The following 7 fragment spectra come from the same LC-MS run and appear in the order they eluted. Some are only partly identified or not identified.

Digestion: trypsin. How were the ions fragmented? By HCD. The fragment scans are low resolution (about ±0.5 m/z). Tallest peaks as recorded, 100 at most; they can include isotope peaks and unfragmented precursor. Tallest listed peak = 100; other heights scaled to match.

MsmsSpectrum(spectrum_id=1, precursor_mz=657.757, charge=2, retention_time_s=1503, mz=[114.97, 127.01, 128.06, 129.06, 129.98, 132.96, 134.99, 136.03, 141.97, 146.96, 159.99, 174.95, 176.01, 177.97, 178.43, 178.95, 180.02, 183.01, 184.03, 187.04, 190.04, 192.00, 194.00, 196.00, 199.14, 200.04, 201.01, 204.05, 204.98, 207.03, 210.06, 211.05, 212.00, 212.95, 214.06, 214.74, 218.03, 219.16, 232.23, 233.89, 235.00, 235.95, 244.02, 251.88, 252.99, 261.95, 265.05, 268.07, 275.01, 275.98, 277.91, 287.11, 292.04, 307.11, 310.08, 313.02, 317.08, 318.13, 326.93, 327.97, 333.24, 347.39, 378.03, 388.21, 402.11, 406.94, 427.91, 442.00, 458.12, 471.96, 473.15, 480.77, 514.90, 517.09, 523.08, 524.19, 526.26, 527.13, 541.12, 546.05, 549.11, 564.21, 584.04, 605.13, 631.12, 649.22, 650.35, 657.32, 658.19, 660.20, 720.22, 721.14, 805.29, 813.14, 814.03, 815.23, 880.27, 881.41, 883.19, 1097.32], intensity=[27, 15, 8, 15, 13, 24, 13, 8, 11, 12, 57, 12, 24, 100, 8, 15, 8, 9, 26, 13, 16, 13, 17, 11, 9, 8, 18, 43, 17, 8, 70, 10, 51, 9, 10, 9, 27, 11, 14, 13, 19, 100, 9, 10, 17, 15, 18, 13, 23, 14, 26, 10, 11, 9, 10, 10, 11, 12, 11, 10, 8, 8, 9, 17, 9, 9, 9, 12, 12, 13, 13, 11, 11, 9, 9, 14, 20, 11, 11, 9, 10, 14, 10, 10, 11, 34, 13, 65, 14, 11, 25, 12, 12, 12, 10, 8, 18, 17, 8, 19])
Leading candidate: GC[+57.0215]GC[+57.0215]C[+57.0215]ATC[+57.0215]ALGK [0.90]
Interpreted peaks: 204.05 (y2); 649.22 (y6); 218.03 (b2); 720.22 (y7); 275.01 (b3); 1097.32 (y10); 880.27 (y8); 388.21 (y4); 190.04 (a2); 650.35 (y6 iso1); 187.04 (y2-NH3); 146.96 (y1); 721.14 (y7 iso1); 317.08 (y3)

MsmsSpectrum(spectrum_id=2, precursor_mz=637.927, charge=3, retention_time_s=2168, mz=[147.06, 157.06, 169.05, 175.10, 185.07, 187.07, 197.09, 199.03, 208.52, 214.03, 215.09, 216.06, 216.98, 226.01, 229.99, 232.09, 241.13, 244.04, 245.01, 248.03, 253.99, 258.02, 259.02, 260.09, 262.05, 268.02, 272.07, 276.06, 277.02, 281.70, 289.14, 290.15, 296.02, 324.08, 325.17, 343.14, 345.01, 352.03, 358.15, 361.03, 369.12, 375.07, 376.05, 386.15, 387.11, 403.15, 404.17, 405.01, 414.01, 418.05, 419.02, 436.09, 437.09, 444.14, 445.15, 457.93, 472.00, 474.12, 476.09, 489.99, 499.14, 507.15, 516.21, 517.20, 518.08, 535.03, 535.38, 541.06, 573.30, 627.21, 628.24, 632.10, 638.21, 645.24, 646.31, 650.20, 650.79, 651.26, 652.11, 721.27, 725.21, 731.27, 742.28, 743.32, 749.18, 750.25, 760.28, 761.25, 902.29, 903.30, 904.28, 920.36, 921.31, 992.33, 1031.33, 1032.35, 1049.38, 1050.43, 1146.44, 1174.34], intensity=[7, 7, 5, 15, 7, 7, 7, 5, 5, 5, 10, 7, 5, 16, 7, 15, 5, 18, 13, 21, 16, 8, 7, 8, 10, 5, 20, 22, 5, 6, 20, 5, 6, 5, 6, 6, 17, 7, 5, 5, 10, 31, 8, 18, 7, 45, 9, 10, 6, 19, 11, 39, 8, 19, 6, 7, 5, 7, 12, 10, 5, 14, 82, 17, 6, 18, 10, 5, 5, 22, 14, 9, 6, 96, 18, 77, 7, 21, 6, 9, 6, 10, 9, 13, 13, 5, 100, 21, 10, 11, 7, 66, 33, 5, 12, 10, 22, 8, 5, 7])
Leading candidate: [+43.0058]-MTC[+57.0215]VDVNEC[+57.0215]DELNNR [0.75]; else anything else [0.25]
Interpreted peaks: 760.28 (y6); 645.24 (y5); 516.21 (y4); 650.20 (b5); 920.36 (y7); 403.15 (y3); 436.09 (b3); 921.31 (y7 iso1); 375.07 (b6^2); 276.06 (b2); 1049.38 (y8); 761.25 (y6 iso1); 248.03 (a2); 272.07 (y2-NH3); 289.14 (y2); 418.05 (b3-H2O); 386.15 (y3-NH3); 535.03 (b4); 646.31 (y5 iso1); 517.20 (y4 iso1); 175.10 (y1); 507.15 (a4); 749.18 (b6); 743.32 (y6-NH3); 1031.33 (y8-H2O); 903.30 (y7-NH3); 902.29 (y7-H2O); 731.27 (b6-H2O); 1032.35 (y8-H2O iso1); 404.17 (y3 iso1); 721.27 (a6); 742.28 (y6-H2O); 1050.43 (y8 iso1); 258.02 (b2-H2O); 437.09 (b3 iso1); 157.06 (y1-H2O); 147.06 (a1); 904.28 (y7-NH3 iso1); 992.33 (b8); 1146.44 (y9-NH3); 750.25 (b6 iso1)

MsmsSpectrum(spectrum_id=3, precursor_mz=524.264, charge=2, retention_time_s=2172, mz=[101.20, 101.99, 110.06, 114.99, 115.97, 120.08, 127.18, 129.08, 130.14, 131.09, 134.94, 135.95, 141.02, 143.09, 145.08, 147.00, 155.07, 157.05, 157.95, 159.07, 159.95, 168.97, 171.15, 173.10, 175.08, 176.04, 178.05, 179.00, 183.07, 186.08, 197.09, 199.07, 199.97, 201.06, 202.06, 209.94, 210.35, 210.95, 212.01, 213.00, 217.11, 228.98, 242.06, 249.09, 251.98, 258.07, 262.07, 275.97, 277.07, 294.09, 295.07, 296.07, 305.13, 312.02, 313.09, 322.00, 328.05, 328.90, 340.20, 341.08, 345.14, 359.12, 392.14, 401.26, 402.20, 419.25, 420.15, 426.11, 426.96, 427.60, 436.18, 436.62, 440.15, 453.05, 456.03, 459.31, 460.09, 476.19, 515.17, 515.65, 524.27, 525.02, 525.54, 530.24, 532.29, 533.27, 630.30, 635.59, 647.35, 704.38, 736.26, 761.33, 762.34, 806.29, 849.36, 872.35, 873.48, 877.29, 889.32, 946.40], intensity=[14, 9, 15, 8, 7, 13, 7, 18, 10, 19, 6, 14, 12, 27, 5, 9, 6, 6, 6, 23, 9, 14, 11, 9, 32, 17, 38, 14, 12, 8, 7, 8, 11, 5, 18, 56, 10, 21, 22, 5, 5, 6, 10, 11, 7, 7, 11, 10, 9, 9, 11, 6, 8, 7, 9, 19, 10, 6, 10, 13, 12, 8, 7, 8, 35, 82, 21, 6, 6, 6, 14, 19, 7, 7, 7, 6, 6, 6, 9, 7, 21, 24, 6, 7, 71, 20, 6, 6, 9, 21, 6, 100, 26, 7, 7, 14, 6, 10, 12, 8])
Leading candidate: TGQGGDIPFR [0.99]
Interpreted peaks: 761.33 (y7); 419.25 (y3); 532.29 (y4); 402.20 (y3-NH3); 175.08 (y1); 762.34 (y7 iso1); 159.07 (b2); 704.38 (y6); 420.15 (y3 iso1); 533.27 (y4 iso1); 131.09 (a2); 872.35 (y8-NH3); 120.08 (Imm-F); 141.02 (b2-H2O); 889.32 (y8); 647.35 (y5); 515.17 (parent-H2O^2); 946.40 (y9); 305.13 (y2-NH3); 157.05 (y1-H2O); 630.30 (y5-NH3)

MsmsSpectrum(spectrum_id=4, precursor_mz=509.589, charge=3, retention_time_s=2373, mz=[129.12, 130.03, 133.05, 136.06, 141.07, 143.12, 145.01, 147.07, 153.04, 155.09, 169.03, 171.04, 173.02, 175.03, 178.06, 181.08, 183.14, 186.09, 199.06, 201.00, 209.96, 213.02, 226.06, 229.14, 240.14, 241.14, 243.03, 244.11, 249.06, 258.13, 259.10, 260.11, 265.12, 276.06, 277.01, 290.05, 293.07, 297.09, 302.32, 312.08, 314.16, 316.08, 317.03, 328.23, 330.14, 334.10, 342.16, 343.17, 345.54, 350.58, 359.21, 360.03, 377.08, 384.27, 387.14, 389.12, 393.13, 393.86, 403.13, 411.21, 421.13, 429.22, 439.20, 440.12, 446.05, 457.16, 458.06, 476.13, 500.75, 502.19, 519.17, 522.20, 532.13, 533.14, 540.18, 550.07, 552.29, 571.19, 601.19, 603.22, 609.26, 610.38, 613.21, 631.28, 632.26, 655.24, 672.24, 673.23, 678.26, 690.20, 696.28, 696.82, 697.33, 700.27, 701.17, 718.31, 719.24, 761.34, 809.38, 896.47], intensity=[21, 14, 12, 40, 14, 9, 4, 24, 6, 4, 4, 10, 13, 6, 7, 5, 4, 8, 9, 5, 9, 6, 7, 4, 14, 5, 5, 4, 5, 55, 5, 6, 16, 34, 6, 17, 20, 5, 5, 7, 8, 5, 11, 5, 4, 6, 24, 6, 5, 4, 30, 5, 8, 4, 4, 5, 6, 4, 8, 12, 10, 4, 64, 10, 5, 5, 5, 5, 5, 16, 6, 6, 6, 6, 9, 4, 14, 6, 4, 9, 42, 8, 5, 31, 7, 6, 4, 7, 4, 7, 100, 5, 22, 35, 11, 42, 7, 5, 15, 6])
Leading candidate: [+57.0215]-KGVC[+57.0215]ESISGIYEK [0.70]; else anything else [0.30]
Interpreted peaks: 696.28 (y6); 439.20 (y3); 258.13 (y2-H2O); 609.26 (y5); 718.31 (b6); 136.06 (Imm-Y); 700.27 (b6-H2O); 276.06 (y2); 631.28 (b5); 342.16 (b3); 147.07 (y1); 129.12 (y1-H2O); 502.19 (b4); 809.38 (y7); 552.29 (y4); 701.17 (b6-H2O iso1); 421.13 (y3-H2O); 440.12 (y3 iso1); 603.22 (a5); 314.16 (a3); 610.38 (y5 iso1); 186.09 (b1); 226.06 (b2-NH3); 632.26 (b5 iso1); 719.24 (b6 iso1); 896.47 (y8); 243.03 (b2); 613.21 (b5-H2O)

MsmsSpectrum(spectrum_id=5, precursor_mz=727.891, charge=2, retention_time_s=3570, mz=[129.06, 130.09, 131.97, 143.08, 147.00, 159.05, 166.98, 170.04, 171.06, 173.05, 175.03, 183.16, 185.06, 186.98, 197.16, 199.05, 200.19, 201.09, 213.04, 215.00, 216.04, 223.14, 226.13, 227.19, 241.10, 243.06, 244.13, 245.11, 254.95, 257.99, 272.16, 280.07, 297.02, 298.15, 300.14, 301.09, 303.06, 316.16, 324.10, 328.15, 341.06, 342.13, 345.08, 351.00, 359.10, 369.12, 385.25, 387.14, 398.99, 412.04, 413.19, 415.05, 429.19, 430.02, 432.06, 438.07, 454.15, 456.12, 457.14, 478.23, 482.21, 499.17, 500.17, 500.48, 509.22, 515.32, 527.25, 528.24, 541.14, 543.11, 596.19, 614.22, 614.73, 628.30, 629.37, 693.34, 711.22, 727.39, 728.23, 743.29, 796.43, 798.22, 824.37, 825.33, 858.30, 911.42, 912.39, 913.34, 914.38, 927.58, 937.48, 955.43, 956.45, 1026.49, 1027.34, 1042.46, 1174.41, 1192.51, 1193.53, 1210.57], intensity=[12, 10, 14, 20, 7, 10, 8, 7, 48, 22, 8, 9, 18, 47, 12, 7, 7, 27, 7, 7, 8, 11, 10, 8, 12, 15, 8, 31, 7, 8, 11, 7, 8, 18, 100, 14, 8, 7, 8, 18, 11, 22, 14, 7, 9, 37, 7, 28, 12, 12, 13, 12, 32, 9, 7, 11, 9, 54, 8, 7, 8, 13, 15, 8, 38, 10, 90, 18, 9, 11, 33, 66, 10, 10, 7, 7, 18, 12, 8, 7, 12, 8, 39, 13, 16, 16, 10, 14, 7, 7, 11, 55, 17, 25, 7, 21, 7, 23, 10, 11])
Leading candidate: IGELSPDDKAPSIL [0.99]
Interpreted peaks: 300.14 (b3); 955.43 (y9); 171.06 (b2); 429.19 (y4); 245.11 (y2); 1026.49 (b10); 1192.51 (b12-H2O); 1042.46 (y10); 143.08 (a2); 956.45 (y9 iso1); 858.30 (y8); 500.17 (y5 or b5); 131.97 (y1); 413.19 (b4); 937.48 (y9-H2O or b9-H2O); 272.16 (a3); 1210.57 (b12); 628.30 (y6); 430.02 (y4 iso1); 743.29 (y7); 385.25 (a4); 1027.34 (b10 iso1)

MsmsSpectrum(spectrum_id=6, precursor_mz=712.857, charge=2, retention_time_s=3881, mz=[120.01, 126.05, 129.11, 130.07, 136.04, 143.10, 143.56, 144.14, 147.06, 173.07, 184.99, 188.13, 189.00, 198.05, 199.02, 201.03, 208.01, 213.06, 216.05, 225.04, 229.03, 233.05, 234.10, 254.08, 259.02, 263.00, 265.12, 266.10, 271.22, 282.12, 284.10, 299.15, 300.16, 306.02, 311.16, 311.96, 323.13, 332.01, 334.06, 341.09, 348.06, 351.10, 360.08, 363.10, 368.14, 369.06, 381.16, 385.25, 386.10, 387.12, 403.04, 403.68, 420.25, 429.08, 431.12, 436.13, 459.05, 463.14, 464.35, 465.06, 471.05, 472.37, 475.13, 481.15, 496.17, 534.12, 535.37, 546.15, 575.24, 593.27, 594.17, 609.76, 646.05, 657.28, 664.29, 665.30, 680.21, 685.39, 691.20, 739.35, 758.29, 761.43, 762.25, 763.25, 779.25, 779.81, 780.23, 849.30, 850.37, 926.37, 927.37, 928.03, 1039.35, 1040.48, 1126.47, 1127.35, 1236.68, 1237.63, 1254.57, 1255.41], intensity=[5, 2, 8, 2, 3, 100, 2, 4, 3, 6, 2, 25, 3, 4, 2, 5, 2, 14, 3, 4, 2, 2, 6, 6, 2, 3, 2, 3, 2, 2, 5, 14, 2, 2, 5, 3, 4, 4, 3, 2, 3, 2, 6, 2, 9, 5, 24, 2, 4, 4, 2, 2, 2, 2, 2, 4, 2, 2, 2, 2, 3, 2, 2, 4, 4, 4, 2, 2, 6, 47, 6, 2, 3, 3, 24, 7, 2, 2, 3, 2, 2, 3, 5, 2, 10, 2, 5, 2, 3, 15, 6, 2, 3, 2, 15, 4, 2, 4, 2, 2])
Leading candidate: [+57.0215]-LQSLFDAPDFSK [0.85]; else anything else [0.15]
Interpreted peaks: 143.10 (a1); 593.27 (y5); 664.29 (y6); 381.16 (y3); 926.37 (y8); 1126.47 (y10); 299.15 (b2); 779.25 (y7); 368.14 (b3-H2O); 129.11 (y1-H2O); 665.30 (y6 iso1); 594.17 (y5 iso1); 575.24 (y5-H2O); 927.37 (y8 iso1); 234.10 (y2); 120.01 (Imm-F); 762.25 (y7-NH3); 496.17 (y4); 1127.35 (y10 iso1); 386.10 (b3); 1237.63 (y11-NH3); 481.15 (b4-H2O); 216.05 (y2-H2O); 147.06 (y1); 763.25 (y7-NH3 iso1); 282.12 (b2-NH3); 271.22 (a2)

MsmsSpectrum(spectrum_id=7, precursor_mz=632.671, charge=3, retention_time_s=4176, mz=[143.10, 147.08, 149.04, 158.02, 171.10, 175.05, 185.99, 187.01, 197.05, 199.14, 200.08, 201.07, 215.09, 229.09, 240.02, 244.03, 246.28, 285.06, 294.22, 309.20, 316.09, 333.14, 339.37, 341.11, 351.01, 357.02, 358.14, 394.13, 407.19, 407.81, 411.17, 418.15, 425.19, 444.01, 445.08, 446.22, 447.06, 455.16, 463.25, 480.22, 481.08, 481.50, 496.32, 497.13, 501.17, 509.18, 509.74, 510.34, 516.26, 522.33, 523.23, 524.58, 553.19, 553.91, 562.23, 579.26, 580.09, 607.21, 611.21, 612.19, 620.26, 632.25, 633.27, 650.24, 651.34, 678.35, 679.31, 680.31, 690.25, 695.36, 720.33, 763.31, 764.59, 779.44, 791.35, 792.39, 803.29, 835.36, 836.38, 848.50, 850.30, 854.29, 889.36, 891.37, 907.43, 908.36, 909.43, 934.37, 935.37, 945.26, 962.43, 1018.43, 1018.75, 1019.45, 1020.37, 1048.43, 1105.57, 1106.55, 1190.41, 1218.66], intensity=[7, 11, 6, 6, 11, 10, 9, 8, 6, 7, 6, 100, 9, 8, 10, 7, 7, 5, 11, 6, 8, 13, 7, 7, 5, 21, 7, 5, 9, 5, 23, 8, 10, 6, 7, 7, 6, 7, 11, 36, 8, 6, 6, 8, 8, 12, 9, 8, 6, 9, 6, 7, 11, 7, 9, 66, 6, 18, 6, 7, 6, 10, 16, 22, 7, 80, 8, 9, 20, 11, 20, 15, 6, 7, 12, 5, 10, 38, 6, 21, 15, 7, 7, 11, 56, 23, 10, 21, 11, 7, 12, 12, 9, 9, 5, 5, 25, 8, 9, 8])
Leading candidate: SEH[+57.0215]PVIDVNGIVVFGTR [0.60]; else [+57.0215]-SEHPVIDVNGIVVFGTR [0.05]; else SE[+57.0215]HPVIDVNGIVVFGTR [0.05]; else anything else [0.30]
The fragments leave the site open.
Interpreted peaks (best match): 678.35 (y6); 579.26 (y5); 835.36 (b7); 480.22 (y4); 1105.57 (b10); 411.17 (b3); 934.37 (b8); 848.50 (y8); 720.33 (b6); 607.21 (b5); 333.14 (y3); 962.43 (y9); 791.35 (y7); 935.37 (b8 iso1); 695.36 (y13^2); 553.19 (b10^2); 425.19 (y8^2); 175.05 (y1); 562.23 (y5-NH3); 418.15 (b7^2); 1218.66 (b11); 679.31 (y6 iso1); 481.08 (y4 iso1); 316.09 (y3-NH3); 1106.55 (b10 iso1); 836.38 (b7 iso1); 580.09 (y5 iso1); 1048.43 (b9); 792.39 (y7 iso1)